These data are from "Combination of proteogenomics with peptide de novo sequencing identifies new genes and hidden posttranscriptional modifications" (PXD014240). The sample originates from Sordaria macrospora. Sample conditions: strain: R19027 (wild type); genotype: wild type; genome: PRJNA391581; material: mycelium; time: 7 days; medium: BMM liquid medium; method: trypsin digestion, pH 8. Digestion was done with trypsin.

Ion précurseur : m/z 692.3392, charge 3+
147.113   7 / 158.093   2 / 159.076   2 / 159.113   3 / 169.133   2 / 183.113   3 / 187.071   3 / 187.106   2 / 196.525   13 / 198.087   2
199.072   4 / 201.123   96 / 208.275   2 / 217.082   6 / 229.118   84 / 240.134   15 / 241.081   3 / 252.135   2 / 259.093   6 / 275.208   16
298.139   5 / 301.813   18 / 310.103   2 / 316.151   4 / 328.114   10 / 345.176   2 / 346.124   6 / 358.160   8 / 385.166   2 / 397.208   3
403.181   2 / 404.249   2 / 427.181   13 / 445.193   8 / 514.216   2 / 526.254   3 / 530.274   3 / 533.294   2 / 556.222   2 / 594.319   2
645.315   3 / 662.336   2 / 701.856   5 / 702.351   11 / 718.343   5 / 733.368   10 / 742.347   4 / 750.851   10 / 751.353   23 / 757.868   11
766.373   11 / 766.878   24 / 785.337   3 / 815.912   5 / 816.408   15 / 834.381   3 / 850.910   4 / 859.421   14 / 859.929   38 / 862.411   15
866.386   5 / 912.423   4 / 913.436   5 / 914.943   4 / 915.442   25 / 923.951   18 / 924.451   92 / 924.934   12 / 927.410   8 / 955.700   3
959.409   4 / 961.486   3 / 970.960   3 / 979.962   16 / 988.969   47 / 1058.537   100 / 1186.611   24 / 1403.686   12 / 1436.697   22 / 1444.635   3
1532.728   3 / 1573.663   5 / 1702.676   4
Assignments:
1058.537: y9
201.123: a2
229.118: b2
915.442: y16-NH3++
923.951: y16++
979.962: y17-NH3++
275.208: y2
862.411: y7
859.421: y15++
427.181: b4-H2O
757.868: y13-NH3++
766.373: y13++
733.368: y6
328.114: internal EES-H2O
358.160: b3
445.193: b4
147.113: y1
259.093: internal EE
346.124: internal EES
217.082: internal ES
815.912: y14++
701.856: y12++
298.139: internal ESV-H2O
199.072: internal ES-H2O
316.151: internal ESV
850.910: y15-NH3++
914.943: y16-H2O++
397.208: internal PVEA
241.081: internal EE-H2O
645.315: y5-NH3
159.113: internal SV-CO
526.254: b5-H2O
961.486: y8
662.336: y5
533.294: y4
345.176: internal SEK
404.249: y3
187.106: internal SV
403.181: internal SVES
Match: VEESVESEKPVEAEEEKK (confidence 99%)
Monoisotopic mass: 2073.9954 Da | Error: +0.2 ppm | Explained intensity: 54% | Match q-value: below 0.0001 | Protein's organism: Sordaria macrospora | Stretches of unproven order: V1-E2, S7-K9